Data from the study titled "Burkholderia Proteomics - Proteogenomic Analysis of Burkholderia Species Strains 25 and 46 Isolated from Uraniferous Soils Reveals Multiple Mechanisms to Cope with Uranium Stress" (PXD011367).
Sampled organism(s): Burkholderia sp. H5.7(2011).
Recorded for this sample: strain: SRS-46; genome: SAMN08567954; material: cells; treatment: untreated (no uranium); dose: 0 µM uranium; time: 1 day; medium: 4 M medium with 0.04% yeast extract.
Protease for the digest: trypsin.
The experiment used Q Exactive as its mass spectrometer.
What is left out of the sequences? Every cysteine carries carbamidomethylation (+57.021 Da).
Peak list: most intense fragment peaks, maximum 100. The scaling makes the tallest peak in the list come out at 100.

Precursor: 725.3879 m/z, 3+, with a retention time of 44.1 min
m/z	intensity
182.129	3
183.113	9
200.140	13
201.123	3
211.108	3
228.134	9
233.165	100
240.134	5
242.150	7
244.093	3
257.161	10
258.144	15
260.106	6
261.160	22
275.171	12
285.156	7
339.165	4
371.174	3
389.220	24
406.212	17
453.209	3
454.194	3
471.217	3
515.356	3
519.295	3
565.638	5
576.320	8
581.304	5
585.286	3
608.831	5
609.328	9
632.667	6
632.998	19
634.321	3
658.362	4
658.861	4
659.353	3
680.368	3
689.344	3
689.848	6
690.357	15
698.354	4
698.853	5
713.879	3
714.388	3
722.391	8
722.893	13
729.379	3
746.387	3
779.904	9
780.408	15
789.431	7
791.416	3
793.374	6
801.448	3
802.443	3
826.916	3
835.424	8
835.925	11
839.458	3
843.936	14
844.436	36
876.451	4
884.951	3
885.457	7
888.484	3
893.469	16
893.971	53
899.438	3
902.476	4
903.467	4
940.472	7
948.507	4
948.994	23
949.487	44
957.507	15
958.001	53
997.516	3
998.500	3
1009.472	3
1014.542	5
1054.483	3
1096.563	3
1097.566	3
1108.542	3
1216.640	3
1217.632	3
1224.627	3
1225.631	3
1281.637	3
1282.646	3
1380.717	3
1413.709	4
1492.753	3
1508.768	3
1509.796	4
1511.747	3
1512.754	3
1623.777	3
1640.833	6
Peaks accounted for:
275.171 y2
406.212 y3
519.295 y4
576.320 y5
690.357 y6
789.431 y7
1216.640 y11
608.831 y11++
658.362 y12++
722.391 y13++
779.904 y14++
843.936 y15++
893.469 y16++
957.507 y17++
261.160 b2
389.220 b3
257.161 y2-H2O
258.144 y2-NH3
713.879 y13-NH3++
835.424 y15-NH3++
884.951 y16-NH3++
948.994 y17-NH3++
997.516 b9-H2O
998.500 b9-NH3
791.416 b14-NH3++
876.451 b16-NH3++
233.165 a2
200.140 int. QV-CO
228.134 int. QV
242.150 int. IQ
244.093 int. QD
260.106 int. MQ
471.217 int. QVQD
658.861 y12++ isotope
722.893 y13++ isotope
780.408 y14++ isotope
835.925 y15-NH3++ isotope
Top hit: FIQVQDQVGRDVVNGLMQK (99%)
Elemental formula: C94H156N28O29S | Monoisotopic mass: 2173.1314 Da | Matched intensity: 51% | Cleavages seen: 13 of 18
Probable co-eluting peptide: GLNLNFPLSDSM(ox)K, 2+, precursor 726.36. Ions: b3 285.156, b6 659.353, y7 793.374, y9 1054.483